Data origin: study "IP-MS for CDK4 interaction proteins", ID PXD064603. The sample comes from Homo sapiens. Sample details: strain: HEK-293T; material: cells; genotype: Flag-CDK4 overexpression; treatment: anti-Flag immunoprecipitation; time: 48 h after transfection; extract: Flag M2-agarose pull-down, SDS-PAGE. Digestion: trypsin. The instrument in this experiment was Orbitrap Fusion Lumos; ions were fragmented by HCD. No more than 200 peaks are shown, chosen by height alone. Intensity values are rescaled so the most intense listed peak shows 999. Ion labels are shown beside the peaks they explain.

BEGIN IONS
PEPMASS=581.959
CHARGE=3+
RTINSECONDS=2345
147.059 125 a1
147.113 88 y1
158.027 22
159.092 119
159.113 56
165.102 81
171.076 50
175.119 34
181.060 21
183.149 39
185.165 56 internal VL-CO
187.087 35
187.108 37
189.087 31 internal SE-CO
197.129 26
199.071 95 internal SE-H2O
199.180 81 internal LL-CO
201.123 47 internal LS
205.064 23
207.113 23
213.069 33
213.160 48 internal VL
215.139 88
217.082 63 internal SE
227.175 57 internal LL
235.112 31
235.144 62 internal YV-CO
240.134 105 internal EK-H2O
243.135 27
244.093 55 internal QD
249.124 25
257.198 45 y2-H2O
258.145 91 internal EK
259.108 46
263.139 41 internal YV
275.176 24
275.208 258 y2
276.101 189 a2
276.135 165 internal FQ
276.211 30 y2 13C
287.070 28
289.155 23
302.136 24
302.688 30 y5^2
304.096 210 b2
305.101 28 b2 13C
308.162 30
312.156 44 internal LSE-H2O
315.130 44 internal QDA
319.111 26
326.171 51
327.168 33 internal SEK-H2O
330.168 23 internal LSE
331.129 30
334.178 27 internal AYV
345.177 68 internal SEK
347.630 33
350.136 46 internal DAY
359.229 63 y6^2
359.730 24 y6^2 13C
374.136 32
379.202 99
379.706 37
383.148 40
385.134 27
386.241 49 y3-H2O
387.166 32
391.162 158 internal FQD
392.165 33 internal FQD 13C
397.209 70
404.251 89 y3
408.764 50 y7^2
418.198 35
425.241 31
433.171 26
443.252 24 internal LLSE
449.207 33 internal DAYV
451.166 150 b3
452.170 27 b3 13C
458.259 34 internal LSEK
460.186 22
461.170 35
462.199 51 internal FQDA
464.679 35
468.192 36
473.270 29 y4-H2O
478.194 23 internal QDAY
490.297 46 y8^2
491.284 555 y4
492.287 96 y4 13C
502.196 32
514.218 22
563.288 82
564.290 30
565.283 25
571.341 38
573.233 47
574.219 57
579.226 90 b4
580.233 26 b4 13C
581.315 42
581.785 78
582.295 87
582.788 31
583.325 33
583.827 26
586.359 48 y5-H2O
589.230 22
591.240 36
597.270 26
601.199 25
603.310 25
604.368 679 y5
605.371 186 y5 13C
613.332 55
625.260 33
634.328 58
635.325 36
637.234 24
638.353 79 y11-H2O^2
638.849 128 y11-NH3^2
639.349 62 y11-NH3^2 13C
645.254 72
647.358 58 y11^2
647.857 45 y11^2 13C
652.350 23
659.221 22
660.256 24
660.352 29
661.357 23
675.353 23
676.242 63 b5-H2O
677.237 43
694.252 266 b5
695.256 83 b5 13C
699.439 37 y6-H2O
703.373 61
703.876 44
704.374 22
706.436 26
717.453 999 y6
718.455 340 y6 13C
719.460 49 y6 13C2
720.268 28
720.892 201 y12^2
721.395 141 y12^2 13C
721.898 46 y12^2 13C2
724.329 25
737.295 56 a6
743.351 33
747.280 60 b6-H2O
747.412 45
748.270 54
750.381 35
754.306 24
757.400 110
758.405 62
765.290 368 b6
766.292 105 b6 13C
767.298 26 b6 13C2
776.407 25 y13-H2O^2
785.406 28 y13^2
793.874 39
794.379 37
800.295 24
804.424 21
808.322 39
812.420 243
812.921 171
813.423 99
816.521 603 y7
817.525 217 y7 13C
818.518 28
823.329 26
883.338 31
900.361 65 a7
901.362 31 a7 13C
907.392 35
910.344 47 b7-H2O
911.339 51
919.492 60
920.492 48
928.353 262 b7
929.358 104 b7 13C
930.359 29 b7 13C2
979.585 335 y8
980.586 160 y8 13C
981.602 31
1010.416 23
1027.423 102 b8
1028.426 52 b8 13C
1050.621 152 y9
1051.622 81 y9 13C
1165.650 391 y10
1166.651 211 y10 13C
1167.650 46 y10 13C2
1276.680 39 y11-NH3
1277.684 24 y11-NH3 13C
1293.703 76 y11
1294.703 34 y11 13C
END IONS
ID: C[Propionamide]EFQDAYVLLSEKK, leaning
Precursor neutral mass: 1742.855 Da